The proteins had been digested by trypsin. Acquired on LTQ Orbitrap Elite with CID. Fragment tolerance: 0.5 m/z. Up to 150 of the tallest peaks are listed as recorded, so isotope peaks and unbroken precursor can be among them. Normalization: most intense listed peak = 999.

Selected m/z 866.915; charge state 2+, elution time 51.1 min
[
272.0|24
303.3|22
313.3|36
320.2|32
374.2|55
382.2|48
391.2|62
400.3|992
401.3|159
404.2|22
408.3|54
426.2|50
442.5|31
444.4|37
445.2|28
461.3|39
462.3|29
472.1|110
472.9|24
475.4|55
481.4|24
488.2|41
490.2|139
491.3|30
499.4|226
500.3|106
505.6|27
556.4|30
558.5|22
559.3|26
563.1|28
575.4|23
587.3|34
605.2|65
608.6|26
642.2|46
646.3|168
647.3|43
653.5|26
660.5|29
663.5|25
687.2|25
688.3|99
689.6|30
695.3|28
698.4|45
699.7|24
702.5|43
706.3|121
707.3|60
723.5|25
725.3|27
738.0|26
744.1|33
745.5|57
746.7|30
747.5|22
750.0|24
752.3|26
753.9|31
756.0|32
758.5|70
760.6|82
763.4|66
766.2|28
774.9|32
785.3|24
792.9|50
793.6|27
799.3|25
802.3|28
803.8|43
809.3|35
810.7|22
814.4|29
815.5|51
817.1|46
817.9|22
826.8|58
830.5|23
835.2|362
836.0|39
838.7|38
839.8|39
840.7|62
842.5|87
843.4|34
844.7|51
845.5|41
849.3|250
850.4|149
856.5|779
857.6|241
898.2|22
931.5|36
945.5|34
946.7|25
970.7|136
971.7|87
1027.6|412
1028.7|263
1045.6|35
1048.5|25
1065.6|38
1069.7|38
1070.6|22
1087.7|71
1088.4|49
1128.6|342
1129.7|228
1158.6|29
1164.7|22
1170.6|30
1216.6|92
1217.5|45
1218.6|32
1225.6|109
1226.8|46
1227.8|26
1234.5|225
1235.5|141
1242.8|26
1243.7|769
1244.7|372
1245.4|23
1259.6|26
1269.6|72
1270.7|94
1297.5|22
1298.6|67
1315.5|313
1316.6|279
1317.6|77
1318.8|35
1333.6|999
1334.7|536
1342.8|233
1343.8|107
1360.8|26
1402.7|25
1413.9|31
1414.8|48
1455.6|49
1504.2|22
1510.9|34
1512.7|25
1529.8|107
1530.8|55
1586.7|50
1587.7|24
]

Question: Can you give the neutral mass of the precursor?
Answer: 1731.815 Da, i.e. (m/z − 1.00728) × 2.

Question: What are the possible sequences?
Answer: GM[+15.9949]DAVDTGNPLM[+15.9949]VPVGK
Probability correct: 99%
Lower-ranked matches: none found

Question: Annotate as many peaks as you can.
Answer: 303.3 = y3, 382.2 = y4-H2O, 391.2 = b4, 400.3 = y4, 401.3 = y4 M+1, 472.1 = b5-H2O, 481.4 = y5-H2O, 490.2 = b5, 491.3 = b5 M+1, 499.4 = y5, 587.3 = b6-H2O, 605.2 = b6, 646.3 = y6, 647.3 = y6 M+1, 688.3 = b7-H2O, 706.3 = b7, 707.3 = b7 M+1, 763.4 = b8, 849.3 = a9, 856.5 = y8, 857.6 = y8 M+1, 970.7 = y9, 971.7 = y9 M+1, 1027.6 = y10, 1028.7 = y10 M+1, 1128.6 = y11, 1129.7 = y11 M+1, 1216.6 = b12-H2O, 1225.6 = y12-H2O, 1226.8 = y12-H2O M+1, 1234.5 = b12, 1235.5 = b12 M+1, 1243.7 = y12, 1244.7 = y12 M+1, 1315.5 = b13-H2O, 1333.6 = b13, 1334.7 = b13 M+1, 1342.8 = y13, 1343.8 = y13 M+1, 1510.9 = y15-H2O, 1512.7 = b15-NH3, 1529.8 = b15, 1530.8 = b15 M+1, 1586.7 = b16, 1587.7 = b16 M+1